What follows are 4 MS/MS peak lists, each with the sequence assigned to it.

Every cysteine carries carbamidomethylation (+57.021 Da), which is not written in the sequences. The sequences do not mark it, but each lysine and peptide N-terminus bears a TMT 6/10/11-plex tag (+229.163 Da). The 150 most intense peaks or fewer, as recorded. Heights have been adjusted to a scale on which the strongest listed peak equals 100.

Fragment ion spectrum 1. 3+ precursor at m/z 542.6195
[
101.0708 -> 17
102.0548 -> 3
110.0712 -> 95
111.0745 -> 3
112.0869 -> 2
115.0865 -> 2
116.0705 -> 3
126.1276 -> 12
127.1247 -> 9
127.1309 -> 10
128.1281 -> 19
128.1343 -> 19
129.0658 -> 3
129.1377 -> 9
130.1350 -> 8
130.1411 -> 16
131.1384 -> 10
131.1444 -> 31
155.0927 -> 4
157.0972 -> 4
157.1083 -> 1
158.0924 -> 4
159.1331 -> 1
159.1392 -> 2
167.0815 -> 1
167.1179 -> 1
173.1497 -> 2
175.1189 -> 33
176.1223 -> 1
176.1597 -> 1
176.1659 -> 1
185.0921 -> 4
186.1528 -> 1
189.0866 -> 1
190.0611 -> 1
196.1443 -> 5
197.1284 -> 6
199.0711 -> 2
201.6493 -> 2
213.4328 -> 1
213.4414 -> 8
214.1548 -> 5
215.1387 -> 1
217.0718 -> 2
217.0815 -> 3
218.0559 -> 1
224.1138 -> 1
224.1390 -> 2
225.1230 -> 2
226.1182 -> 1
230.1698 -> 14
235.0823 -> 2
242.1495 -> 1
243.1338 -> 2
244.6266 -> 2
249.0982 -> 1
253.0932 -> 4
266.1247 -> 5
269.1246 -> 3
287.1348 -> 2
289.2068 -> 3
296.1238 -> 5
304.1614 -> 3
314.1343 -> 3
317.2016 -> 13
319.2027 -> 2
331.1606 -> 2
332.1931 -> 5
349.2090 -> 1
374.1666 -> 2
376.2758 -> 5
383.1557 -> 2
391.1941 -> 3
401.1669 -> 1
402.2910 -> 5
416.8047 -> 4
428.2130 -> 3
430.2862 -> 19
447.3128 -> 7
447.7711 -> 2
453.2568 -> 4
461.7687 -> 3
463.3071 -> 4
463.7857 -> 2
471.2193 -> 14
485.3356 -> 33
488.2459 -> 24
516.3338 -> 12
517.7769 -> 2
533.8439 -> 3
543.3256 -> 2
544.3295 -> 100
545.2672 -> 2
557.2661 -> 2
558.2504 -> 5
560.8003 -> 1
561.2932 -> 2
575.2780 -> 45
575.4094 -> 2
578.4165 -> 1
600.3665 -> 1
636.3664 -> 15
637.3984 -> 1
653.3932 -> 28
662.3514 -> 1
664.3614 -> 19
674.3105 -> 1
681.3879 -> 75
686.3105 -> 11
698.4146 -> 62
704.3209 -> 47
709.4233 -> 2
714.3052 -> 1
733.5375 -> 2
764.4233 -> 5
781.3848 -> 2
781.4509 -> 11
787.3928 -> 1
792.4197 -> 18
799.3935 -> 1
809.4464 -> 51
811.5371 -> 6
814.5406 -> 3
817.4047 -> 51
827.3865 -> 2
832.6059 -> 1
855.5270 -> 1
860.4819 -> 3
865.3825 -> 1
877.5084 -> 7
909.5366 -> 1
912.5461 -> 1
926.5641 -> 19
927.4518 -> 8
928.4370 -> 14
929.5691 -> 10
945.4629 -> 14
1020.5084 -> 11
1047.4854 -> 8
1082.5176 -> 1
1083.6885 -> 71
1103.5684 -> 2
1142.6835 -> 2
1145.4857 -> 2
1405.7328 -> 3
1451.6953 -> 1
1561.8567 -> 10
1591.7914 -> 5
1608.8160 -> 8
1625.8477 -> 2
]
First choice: SINHQIESPSER
Chance of being right: 99%
Interpreted peaks:
y1: 175.1189
y2: 304.1614
y3: 391.1941
y4: 488.2459
y4++: 244.6266
y5: 575.2780
y6: 704.3209
y7: 817.4047
y8: 945.4629
y9: 1082.5176
b1: 317.2016
b2: 430.2862
b3: 544.3295
b4: 681.3879
b5: 809.4464
b6++: 461.7687
y1-H2O: 157.1083
y1-NH3: 158.0924
y2-NH3: 287.1348
y3-NH3: 374.1666
y4-NH3: 471.2193
y5-H2O: 557.2661
y5-NH3: 558.2504
y6-H2O: 686.3105
y7-H2O: 799.3935
y8-H2O: 927.4518
y8-NH3: 928.4370
b4-NH3: 664.3614
b4-H2O++: 332.1931
b5-NH3: 792.4197
b6-NH3++: 453.2568
b7-NH3++: 517.7769
b8-H2O++: 560.8003
b8-NH3++: 561.2932
a1: 289.2068
a2: 402.2910
a3: 516.3338
a4: 653.3932
a5: 781.4509
p: 1625.8477
SP-CO internal: 157.0972
SP-H2O internal: 167.0815
SP internal: 185.0921
ES-CO internal: 189.0866
ES-H2O internal: 199.0711
QI-CO internal: 214.1548
IE-CO internal: 215.1387
ES internal: 217.0815
IE-H2O internal: 225.1230
QI internal: 242.1495
IE internal: 243.1338
HQ internal: 266.1247
ESP-H2O internal: 296.1238
ESP internal: 314.1343
ESPS internal: 401.1669
imm Q: 101.0708
imm E: 102.0548
imm H: 110.0712
imm R-NH3: 112.0869
cleaved tag: 230.1698
reporter: 126.1276
reporter: 127.1247
reporter: 127.1309
reporter: 128.1281
reporter: 128.1343
reporter: 129.1377
reporter: 130.1350
reporter: 130.1411
reporter: 131.1384
reporter: 131.1444
imm H M+1: 111.0745
y1 M+1: 176.1223

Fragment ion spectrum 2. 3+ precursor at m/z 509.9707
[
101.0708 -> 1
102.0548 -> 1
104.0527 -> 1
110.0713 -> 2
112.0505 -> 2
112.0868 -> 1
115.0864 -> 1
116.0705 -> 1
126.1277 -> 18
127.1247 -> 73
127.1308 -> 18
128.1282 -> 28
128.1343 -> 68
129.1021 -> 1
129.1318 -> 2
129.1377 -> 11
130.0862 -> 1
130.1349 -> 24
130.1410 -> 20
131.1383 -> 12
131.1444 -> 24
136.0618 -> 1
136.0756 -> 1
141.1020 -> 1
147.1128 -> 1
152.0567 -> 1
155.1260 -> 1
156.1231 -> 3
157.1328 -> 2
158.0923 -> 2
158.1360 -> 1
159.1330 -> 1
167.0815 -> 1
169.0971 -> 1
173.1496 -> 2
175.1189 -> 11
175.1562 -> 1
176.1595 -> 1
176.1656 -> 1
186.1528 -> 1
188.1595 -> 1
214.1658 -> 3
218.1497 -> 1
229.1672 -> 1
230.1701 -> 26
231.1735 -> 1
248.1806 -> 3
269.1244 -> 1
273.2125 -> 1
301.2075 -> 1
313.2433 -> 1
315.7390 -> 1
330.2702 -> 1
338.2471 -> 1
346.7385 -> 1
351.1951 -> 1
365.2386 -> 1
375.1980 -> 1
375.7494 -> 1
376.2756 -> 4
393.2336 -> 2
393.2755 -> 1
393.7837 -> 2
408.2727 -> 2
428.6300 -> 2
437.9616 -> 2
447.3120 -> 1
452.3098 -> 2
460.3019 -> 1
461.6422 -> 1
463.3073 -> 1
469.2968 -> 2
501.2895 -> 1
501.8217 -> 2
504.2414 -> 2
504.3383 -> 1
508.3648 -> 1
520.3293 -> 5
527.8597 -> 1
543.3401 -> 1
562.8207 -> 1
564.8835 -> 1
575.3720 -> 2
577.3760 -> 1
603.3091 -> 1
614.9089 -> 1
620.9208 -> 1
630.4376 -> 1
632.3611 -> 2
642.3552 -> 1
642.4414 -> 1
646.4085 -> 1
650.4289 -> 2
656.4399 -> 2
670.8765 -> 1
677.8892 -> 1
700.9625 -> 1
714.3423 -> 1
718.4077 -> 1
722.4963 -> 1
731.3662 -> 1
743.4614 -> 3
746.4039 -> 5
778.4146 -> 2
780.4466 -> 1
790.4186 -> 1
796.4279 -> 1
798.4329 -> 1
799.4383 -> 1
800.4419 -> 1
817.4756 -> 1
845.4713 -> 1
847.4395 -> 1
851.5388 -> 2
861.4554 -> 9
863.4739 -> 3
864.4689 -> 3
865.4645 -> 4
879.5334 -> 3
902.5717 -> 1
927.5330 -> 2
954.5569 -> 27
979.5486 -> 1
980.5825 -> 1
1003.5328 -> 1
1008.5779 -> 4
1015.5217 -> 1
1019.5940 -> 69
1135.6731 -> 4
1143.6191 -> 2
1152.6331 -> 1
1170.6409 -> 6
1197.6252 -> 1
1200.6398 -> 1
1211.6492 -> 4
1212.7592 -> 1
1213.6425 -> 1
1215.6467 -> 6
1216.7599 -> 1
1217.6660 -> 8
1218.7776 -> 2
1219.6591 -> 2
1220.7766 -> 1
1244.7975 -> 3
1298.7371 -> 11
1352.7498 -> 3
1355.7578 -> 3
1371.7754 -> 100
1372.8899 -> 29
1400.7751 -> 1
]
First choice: YKEEGSK
Chance of being right: 90%
Interpreted peaks:
y1: 376.2756
y2: 463.3073
y3: 520.3293
y5: 778.4146
y6: 1135.6731
b1: 393.2336
b2++: 375.7494
b3: 879.5334
b4: 1008.5779
b6: 1152.6331
a1: 365.2386
a2: 722.4963
a3: 851.5388
a4: 980.5825
imm E: 102.0548
imm Y: 136.0756
cleaved tag: 230.1701
reporter: 126.1277
reporter: 127.1247
reporter: 127.1308
reporter: 128.1282
reporter: 128.1343
reporter: 129.1318
reporter: 129.1377
reporter: 130.1349
reporter: 130.1410
reporter: 131.1383
reporter: 131.1444
cleaved tag M+1: 231.1735

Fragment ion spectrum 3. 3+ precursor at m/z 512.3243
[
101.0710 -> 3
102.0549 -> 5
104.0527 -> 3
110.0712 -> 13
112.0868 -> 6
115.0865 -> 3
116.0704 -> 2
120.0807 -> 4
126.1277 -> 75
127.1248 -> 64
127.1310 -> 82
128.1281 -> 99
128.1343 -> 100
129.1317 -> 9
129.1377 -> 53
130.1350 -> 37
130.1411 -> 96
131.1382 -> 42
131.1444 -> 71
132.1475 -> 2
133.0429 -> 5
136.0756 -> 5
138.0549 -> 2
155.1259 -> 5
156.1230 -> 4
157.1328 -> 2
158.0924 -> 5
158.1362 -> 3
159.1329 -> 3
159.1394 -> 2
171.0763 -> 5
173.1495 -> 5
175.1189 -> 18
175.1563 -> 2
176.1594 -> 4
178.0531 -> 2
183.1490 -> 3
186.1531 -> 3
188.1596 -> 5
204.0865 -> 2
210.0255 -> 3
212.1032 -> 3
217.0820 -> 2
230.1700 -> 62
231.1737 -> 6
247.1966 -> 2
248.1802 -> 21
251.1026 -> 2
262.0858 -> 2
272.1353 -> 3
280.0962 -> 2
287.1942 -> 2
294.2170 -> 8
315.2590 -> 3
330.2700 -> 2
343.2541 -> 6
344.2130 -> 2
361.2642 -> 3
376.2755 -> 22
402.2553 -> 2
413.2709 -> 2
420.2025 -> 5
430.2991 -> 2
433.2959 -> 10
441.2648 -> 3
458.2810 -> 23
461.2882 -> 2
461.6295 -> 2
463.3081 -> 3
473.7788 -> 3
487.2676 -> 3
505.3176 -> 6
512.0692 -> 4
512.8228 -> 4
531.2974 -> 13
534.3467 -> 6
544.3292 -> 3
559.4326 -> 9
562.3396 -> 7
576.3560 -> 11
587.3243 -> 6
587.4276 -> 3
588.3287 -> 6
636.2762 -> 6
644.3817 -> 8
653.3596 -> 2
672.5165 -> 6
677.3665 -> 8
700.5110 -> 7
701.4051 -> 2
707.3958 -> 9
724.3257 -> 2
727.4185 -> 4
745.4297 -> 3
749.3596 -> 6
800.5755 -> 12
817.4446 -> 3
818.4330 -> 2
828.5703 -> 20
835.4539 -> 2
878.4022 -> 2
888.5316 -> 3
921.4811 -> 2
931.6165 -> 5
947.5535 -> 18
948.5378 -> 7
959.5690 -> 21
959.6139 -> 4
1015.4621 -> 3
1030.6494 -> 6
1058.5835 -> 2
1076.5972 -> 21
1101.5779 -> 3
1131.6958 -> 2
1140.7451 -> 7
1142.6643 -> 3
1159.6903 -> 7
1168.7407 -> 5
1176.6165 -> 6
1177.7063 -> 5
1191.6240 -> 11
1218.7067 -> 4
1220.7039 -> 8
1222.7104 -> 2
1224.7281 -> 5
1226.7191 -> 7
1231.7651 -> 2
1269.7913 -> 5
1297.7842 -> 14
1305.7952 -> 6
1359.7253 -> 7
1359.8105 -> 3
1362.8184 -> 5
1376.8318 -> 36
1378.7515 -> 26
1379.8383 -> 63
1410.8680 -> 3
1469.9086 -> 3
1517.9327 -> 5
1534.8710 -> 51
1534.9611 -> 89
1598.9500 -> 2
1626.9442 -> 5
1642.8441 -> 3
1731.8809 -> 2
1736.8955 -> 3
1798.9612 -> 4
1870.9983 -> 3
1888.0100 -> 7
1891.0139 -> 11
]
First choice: KLQMAEK
Chance of being right: 99%
Interpreted peaks:
y1: 376.2755
y2: 505.3176
y3: 576.3560
y4: 707.3958
y5: 835.4539
y6: 948.5378
b1: 587.4276
b1++: 294.2170
b2: 700.5110
b3: 828.5703
b4: 959.6139
b5: 1030.6494
b6: 1159.6903
y5-H2O: 817.4446
y5-NH3: 818.4330
b6-NH3: 1142.6643
a1: 559.4326
a2: 672.5165
a3: 800.5755
a4: 931.6165
a6: 1131.6958
p: 1534.9611
imm Q: 101.0710
imm E: 102.0549
imm M: 104.0527
cleaved tag: 230.1700
reporter: 126.1277
reporter: 127.1248
reporter: 127.1310
reporter: 128.1281
reporter: 128.1343
reporter: 129.1317
reporter: 129.1377
reporter: 130.1350
reporter: 130.1411
reporter: 131.1382
reporter: 131.1444
reporter M+1: 132.1475
cleaved tag M+1: 231.1737

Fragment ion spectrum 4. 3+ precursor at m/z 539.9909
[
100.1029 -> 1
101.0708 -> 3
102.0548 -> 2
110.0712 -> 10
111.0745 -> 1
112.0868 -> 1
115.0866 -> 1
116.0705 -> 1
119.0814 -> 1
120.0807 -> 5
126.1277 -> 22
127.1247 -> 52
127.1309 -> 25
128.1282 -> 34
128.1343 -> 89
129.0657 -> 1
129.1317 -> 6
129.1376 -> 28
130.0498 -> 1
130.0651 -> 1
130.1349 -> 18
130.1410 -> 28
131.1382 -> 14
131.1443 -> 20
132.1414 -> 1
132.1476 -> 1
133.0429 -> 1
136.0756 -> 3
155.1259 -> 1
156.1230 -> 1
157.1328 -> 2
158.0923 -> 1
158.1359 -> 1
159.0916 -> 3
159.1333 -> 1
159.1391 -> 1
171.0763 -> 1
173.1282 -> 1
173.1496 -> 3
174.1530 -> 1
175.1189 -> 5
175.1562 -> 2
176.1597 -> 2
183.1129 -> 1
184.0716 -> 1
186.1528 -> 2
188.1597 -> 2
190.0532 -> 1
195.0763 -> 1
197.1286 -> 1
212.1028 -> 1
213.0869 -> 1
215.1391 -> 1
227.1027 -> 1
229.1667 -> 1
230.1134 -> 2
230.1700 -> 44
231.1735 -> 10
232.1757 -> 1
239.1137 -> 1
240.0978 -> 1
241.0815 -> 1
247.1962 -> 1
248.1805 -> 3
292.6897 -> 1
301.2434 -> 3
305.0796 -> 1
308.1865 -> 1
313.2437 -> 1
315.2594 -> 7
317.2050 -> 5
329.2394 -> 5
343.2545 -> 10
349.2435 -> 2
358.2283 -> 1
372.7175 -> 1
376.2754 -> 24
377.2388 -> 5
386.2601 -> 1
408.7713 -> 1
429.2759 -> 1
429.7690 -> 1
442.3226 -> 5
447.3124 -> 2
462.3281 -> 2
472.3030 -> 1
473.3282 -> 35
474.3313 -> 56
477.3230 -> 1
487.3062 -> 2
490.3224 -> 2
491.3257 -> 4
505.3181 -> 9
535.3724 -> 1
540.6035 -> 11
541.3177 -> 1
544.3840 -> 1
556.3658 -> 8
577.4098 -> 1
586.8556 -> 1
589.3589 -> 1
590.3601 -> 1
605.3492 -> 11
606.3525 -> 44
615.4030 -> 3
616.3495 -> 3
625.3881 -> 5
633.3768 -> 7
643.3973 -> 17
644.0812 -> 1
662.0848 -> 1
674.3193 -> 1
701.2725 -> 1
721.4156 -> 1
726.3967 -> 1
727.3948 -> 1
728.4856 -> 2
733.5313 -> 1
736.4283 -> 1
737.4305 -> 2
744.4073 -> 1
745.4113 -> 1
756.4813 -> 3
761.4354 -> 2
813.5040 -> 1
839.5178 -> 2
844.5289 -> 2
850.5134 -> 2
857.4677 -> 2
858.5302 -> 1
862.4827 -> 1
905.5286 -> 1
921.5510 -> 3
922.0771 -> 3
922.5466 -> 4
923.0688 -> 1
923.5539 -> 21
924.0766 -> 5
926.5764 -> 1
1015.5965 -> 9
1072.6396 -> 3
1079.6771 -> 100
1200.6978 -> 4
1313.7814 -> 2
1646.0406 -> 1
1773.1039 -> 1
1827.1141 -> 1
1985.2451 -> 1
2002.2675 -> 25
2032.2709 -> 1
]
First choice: VLNSLTQQEK
Chance of being right: 99%
Interpreted peaks:
y1: 376.2754
y2: 505.3181
y3: 633.3768
y4: 761.4354
y5: 862.4827
b1: 329.2394
b2: 442.3226
b3: 556.3658
b4: 643.3973
b5: 756.4813
y2-H2O: 487.3062
y3-NH3: 616.3495
y3-H2O++: 308.1865
y4-NH3: 744.4073
b4-H2O: 625.3881
b6-H2O: 839.5178
a1: 301.2434
a4: 615.4030
a5: 728.4856
imm Q: 101.0708
imm E: 102.0548
cleaved tag: 230.1700
reporter: 126.1277
reporter: 127.1247
reporter: 127.1309
reporter: 128.1282
reporter: 128.1343
reporter: 129.1317
reporter: 129.1376
reporter: 130.1349
reporter: 130.1410
reporter: 131.1382
reporter: 131.1443
reporter M+1: 132.1414
reporter M+1: 132.1476
cleaved tag M+1: 231.1735
cleaved tag M+2: 232.1757

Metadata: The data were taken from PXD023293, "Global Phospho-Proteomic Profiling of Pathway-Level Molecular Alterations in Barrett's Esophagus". Organism: Homo sapiens. Digestion of the proteins employed trypsin. What were the spectra measured on? Q Exactive HF-X. Where isotope peaks gave a fragment's charge, it was converted to its singly charged m/z.